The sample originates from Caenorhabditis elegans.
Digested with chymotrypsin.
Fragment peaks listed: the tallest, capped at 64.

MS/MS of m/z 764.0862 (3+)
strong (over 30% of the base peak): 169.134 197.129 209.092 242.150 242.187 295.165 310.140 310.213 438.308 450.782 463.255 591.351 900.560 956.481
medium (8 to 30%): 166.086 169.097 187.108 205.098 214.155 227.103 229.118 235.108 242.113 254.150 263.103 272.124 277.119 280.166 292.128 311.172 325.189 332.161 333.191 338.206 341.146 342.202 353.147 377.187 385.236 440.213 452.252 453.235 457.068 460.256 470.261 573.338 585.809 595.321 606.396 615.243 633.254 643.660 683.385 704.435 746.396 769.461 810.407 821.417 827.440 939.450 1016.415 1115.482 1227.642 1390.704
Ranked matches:
  KQNLQASGEITGYPVLKPAYL: 0.99
PTMs: none; Chemical formula: C105H168N26O31; Cleavages seen: 10 of 20; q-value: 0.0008; Neutral mass: 2289.237 Da
Peaks accounted for: 295.165 is y(2) | 310.213 is internal-PVL | 332.161 is internal-PAY | 333.191 is b(6)-H2O^2 | 438.308 is internal-PVLK | 450.782 is y(8)^2 | 460.256 is internal-KPAY | 463.255 is y(4) | 585.809 is b(11)^2 | 591.351 is y(5) | 595.321 is b(5)-NH3 | 606.396 is internal-PVLKPA | 683.385 is b(6) | 704.435 is y(6) | 810.407 is b(8)-NH3 | 827.440 is b(8) | 900.560 is y(8) | 939.450 is b(9)-NH3 | 956.481 is b(9) | 1227.642 is b(12) | 1390.704 is b(13)